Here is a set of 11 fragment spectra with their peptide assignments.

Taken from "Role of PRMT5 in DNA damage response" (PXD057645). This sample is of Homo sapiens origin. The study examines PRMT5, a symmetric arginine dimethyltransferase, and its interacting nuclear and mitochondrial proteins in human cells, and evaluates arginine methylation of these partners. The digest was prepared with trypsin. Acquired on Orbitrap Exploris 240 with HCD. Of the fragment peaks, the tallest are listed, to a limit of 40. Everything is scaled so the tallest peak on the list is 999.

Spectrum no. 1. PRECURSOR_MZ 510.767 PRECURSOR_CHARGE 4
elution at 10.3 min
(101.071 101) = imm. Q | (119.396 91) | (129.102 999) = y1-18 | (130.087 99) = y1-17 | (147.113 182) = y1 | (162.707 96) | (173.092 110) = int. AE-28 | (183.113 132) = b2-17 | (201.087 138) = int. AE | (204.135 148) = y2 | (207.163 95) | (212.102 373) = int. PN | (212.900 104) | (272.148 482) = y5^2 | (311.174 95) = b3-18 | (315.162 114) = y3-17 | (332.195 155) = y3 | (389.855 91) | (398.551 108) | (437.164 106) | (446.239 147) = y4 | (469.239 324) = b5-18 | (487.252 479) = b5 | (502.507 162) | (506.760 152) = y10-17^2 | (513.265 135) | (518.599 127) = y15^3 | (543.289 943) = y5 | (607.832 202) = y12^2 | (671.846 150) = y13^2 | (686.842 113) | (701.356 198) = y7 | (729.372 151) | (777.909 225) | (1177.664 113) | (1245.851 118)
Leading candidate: KAEGTPNQGKKAEGTPNQGK (prob. 90%)

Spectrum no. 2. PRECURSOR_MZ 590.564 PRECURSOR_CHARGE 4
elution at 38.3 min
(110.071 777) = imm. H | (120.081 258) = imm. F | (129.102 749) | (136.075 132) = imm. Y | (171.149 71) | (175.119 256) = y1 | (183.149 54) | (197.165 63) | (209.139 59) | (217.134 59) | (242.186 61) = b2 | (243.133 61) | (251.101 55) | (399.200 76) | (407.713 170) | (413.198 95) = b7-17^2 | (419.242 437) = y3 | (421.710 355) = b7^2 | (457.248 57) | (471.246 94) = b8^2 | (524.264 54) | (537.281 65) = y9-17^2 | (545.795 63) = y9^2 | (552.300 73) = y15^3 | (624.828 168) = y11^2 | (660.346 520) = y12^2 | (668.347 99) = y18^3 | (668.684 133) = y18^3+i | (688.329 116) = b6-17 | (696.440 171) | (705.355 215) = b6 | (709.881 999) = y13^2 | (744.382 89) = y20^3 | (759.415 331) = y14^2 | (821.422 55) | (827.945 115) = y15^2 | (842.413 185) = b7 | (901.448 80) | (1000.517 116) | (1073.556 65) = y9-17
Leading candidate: KLDYGQHVVAGTPGRVFDMIR (prob. 99%)

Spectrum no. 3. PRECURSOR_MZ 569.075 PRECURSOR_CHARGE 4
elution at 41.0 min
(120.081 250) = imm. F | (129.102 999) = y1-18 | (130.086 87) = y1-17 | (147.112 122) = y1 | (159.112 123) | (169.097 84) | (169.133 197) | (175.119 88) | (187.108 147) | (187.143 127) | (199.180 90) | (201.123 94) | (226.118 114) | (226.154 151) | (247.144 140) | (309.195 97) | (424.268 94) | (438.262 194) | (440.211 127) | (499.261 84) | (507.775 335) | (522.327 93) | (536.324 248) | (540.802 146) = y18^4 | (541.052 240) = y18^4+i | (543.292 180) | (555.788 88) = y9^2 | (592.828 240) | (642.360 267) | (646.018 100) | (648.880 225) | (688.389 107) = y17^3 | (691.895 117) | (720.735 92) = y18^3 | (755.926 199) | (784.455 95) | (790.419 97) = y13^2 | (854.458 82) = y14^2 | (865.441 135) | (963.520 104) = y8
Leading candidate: IPKVQKLLQDFFNGRDLNK (prob. 90%)

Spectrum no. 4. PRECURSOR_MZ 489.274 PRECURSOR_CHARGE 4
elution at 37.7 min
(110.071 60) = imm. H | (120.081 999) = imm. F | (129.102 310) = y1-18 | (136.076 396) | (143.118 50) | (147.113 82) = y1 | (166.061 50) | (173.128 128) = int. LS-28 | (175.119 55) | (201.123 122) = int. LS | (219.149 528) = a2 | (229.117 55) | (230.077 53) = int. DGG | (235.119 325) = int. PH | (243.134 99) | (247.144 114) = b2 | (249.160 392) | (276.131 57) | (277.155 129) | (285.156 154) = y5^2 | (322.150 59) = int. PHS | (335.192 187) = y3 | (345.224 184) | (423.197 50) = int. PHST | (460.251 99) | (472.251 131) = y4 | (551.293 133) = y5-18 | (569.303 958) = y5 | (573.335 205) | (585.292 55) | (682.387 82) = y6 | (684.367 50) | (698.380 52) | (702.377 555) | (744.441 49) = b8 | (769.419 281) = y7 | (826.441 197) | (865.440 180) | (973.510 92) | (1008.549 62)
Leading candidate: VFGALKGAVDGGLSIPHSTK (prob. 90%)

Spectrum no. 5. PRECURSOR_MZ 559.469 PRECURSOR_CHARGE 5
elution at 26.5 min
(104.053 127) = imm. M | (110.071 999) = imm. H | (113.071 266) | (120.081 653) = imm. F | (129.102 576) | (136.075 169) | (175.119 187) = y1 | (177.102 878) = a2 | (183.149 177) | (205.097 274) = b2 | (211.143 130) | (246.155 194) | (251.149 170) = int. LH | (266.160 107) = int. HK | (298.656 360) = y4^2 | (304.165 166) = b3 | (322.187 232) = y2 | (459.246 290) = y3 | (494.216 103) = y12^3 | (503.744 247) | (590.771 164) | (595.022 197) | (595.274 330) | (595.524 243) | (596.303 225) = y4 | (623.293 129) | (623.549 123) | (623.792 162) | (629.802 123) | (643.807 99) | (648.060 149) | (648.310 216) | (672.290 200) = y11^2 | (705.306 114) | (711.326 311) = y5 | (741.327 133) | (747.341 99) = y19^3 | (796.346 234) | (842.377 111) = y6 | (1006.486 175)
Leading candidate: GFVLHKSKSEEAHAEDSVMDHHFR (prob. 90%)

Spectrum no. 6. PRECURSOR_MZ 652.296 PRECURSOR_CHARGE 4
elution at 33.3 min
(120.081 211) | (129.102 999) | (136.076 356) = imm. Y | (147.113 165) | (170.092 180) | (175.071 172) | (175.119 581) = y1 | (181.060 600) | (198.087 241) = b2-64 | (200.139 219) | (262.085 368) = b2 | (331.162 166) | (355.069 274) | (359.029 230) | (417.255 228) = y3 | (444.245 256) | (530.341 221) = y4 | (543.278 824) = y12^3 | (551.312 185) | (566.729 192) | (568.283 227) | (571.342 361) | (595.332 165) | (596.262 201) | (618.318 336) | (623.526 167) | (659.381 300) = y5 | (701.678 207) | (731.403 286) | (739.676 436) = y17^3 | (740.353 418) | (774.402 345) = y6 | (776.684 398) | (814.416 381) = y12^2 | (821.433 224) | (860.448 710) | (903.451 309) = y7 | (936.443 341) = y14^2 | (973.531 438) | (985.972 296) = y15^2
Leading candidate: NM[Oxidation]QDMVEDYRNKYEDEINKR (prob. 95%)

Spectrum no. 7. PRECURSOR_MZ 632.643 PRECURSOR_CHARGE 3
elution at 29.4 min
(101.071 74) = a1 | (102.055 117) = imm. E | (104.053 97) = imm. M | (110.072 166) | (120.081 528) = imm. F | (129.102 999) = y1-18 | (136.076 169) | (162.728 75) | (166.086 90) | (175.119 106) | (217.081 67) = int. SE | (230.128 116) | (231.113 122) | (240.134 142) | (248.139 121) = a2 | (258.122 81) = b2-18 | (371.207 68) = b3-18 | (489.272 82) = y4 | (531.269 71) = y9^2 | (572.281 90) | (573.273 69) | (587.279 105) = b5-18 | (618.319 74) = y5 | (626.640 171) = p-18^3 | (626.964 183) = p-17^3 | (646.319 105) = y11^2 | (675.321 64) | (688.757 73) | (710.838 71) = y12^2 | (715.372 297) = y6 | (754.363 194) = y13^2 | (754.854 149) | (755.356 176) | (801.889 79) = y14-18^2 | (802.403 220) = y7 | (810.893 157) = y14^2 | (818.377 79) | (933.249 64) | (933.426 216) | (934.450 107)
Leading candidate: QFLSETEKMSPEDRAK (prob. 99%)

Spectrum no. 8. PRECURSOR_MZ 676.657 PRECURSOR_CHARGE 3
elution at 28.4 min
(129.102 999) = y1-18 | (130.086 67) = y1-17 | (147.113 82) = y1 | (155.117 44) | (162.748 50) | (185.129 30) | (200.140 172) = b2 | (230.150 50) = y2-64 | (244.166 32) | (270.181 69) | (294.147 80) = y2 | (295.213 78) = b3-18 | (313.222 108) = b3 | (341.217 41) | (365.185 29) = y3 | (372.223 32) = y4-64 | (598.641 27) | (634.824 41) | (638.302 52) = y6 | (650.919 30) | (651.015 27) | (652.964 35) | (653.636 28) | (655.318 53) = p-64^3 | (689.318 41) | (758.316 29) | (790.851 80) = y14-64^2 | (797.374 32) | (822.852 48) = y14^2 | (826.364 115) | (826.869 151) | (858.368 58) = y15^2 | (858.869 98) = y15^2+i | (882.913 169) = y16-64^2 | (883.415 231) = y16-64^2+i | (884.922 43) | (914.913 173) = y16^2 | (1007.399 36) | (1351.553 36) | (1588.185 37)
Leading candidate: AKLAEQAERYDDMAAAM[Oxidation]K (prob. 90%)

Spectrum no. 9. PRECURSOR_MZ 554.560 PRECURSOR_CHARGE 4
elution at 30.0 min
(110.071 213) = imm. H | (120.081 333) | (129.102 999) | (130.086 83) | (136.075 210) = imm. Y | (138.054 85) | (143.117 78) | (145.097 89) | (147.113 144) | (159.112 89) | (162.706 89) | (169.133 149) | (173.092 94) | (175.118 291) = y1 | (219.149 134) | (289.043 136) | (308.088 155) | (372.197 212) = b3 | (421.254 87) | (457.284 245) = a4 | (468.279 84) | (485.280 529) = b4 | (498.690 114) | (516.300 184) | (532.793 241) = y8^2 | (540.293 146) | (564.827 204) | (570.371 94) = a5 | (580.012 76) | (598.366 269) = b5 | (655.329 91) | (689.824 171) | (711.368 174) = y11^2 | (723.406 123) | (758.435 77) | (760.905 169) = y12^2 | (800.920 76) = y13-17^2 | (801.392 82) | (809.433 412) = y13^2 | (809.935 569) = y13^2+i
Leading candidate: RTNIIPVIEDARHPHKYR (prob. 90%)

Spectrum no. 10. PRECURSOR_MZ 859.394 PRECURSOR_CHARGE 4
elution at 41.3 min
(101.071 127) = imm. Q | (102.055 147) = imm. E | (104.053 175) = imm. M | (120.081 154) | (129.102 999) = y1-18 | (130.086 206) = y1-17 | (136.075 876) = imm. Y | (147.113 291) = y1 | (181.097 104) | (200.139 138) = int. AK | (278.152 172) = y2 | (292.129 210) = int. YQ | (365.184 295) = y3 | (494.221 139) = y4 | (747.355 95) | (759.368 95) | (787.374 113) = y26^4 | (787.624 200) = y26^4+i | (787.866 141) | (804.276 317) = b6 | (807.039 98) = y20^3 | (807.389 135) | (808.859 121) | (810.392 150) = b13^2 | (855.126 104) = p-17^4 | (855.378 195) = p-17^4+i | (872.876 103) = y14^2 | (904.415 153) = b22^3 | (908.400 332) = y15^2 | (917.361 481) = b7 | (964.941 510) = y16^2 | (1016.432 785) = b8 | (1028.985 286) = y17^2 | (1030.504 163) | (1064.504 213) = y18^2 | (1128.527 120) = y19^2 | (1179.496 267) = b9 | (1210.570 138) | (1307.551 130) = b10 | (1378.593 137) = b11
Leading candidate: [Acetyl]-MDDREDLVYQAKLAEQAERYDEMVESMK (prob. 99%)

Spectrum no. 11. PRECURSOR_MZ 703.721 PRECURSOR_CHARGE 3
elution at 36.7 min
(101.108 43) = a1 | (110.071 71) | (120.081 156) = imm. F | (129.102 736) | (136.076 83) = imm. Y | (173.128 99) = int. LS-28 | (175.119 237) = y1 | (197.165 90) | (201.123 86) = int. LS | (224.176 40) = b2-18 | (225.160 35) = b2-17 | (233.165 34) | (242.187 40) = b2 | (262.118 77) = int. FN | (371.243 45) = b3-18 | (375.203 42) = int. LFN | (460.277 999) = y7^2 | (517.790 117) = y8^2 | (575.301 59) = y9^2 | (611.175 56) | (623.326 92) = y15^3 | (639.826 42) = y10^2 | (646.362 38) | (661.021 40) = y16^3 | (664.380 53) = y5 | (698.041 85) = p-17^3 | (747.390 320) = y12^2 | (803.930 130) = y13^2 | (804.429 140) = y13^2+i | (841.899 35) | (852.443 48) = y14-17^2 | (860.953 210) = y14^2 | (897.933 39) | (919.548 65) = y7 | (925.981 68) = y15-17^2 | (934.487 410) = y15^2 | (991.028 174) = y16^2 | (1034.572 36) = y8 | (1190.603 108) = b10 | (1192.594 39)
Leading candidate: KLFNLSKEDDVRQYVVR (prob. 99%)